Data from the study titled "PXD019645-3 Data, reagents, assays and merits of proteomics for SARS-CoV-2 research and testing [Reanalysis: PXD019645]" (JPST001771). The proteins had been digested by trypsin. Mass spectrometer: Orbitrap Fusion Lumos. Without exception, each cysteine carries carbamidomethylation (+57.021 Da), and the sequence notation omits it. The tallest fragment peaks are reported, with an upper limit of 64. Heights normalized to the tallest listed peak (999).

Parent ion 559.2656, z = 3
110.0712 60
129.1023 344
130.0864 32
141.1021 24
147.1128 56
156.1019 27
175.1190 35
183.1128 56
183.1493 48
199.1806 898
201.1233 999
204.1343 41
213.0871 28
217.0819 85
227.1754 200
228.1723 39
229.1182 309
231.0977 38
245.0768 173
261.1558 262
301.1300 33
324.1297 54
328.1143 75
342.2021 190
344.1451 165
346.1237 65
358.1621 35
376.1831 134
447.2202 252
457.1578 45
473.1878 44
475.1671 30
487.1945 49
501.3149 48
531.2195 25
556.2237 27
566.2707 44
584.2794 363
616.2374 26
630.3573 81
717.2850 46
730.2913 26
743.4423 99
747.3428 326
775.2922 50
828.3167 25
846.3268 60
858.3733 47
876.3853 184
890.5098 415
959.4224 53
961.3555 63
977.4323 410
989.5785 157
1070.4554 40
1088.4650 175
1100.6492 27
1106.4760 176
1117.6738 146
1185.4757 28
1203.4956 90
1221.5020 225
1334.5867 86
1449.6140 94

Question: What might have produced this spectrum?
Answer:
1) LLDIDETEYHADGGK (99%)

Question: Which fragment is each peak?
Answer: y1 = 147.1128, y2 = 204.1343, y3 = 261.1558, y4 = 376.1831, y5 = 447.2202, y6 = 584.2794, y7 = 747.3428, y8 = 876.3853, y9 = 977.4323, y10 = 1106.4760, y11 = 1221.5020, y12 = 1334.5867, y13 = 1449.6140, b2 = 227.1754, b3 = 342.2021, y1-H2O = 129.1023, y1-NH3 = 130.0864, y6-H2O = 566.2707, y8-H2O = 858.3733, y9-H2O = 959.4224, y10-H2O = 1088.4650, y11-H2O = 1203.4956, a2 = 199.1806, int. LD-CO = 201.1233, int. ET-H2O = 213.0871, int. DE-CO = 217.0819, int. LD = 229.1182, int. ET = 231.0977, int. DE = 245.0768, int. YH = 301.1300, int. HAD = 324.1297, int. DET-H2O = 328.1143, int. DID = 344.1451, int. DET = 346.1237, int. IDE = 358.1621, int. DIDE = 473.1878, int. DETE = 475.1671, int. YHAD = 487.1945, int. TEYH = 531.2195, imm(H) = 110.0712

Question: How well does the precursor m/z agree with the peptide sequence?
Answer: We calculate m/z 559.2652, so the error is +0.8 ppm.

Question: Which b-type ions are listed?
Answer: b2 and b3.

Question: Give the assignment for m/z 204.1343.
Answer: The ion y2 gives the peak at m/z 204.1343; it corresponds to the last 2 residues (GK), charge 1+.

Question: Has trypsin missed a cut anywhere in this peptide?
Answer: No missed cleavages.